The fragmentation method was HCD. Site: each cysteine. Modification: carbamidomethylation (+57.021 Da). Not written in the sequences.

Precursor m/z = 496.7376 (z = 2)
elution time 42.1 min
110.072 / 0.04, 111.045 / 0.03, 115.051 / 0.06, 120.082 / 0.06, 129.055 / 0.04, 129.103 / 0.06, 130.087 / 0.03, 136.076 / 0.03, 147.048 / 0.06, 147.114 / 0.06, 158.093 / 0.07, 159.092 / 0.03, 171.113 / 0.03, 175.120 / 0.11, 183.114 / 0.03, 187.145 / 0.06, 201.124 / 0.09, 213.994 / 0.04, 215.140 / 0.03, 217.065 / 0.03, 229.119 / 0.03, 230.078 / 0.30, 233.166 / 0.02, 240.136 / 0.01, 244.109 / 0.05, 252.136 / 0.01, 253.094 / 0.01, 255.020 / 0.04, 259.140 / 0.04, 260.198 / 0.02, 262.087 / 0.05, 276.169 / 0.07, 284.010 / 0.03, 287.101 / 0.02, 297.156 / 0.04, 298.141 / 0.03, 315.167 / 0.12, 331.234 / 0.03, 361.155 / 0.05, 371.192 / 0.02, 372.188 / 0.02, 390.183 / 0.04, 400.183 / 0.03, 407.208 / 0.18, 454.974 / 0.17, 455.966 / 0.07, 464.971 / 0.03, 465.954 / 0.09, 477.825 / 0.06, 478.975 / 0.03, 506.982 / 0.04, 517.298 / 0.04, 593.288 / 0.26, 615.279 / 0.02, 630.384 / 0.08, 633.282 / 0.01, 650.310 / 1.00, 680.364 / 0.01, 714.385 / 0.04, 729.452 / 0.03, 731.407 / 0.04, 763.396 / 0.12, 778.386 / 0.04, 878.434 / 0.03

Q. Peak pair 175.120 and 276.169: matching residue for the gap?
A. Observed difference: 101.049. Matching residue: threonine (T). Residue mass: 101.048.

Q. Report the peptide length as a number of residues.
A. Length: 9 residues.

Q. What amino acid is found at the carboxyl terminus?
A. Arginine, i.e. R.

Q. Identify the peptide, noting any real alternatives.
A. GGDLGWMTR - 99%

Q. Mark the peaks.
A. b2 = 115.051, y1-NH3 = 158.093, imm W = 159.092, int LG = 171.113, y1 = 175.120, int DL-CO = 201.124, int DL = 229.119, b3 = 230.078, int GW = 244.109, y2-NH3 = 259.140, y2 = 276.169, a5 = 372.188, y3-NH3 = 390.183, b5 = 400.183, y3 = 407.208, y4 = 593.288, y5-NH3 = 633.282, y5 = 650.310, y6 = 763.396

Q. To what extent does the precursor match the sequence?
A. The error is +6.1 ppm, given a calculated m/z of 496.7346.

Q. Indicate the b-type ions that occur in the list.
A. b2, b3 and b5.

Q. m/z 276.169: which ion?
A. At m/z 276.169 the ion is y2, which denotes the last 2 residues (TR), charge 1+.

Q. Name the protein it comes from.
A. Peptidyl-prolyl cis-trans isomerase NIMA-interacting 4 (PIN4, Q9Y237), residues 79 to 87.